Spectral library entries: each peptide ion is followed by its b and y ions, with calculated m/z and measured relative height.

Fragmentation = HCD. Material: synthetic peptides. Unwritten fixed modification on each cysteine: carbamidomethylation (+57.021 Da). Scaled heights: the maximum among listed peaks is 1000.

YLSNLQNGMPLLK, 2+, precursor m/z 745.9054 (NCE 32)
147.113/407 y1
260.197/244 y2
277.155/496 b2
373.281/37 y3
386.723/23 y7^2+
470.334/1000 y4
478.230/57 b4
507.294/6 y9^2+
564.316/27 y10^2+
591.314/81 b5
601.374/119 y5
658.396/135 y6
664.374/11 y12^2+
772.439/409 y7
900.497/289 y8
1013.581/60 y9
1127.624/27 y10
1214.656/492 y11
1231.614/822 b11
1344.698/92 b12

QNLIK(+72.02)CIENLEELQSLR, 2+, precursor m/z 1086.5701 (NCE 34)
175.119/480 y1
243.109/851 b2
288.203/85 y2
356.193/1000 b3
375.235/298 y3
469.277/188 b4
503.294/197 y4
616.378/326 y5
669.393/61 b5
745.420/318 y6
874.463/409 y7
987.547/295 y8
1101.590/548 y9
1230.632/841 y10
1343.717/541 y11

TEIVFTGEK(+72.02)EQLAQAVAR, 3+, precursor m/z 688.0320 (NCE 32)
231.098/1000 b2
246.156/254 y2
272.664/26 y5^2+
308.182/36 y6^2+
344.182/592 b3
345.224/292 y3
364.724/8 y7^2+
416.262/243 y4
443.250/232 b4
544.320/377 y5
590.318/63 b5
593.333/33 y10^2+
615.357/750 y6
657.854/28 y11^2+
691.366/42 b6
728.441/363 y7
736.889/7 y13^2+
748.388/35 b7
810.423/7 y14^2+
856.500/293 y8
859.436/72 b15^2+
859.957/12 y15^2+
877.430/165 b8
916.499/4 y16^2+
985.543/198 y9
1077.546/48 b9
1185.659/80 y10
1206.589/24 b10
1314.701/1 y11
1334.647/7 b11
1371.723/50 y12
1472.770/29 y13
1518.769/2 b13
1619.839/9 y14

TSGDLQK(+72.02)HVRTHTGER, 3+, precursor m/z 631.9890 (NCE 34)
175.119/1000 y1
189.087/552 b2
246.108/39 b3
361.135/232 b4
602.278/89 b6
795.903/128 b14^2+
802.394/111 b7
939.453/105 b8
1038.521/174 b9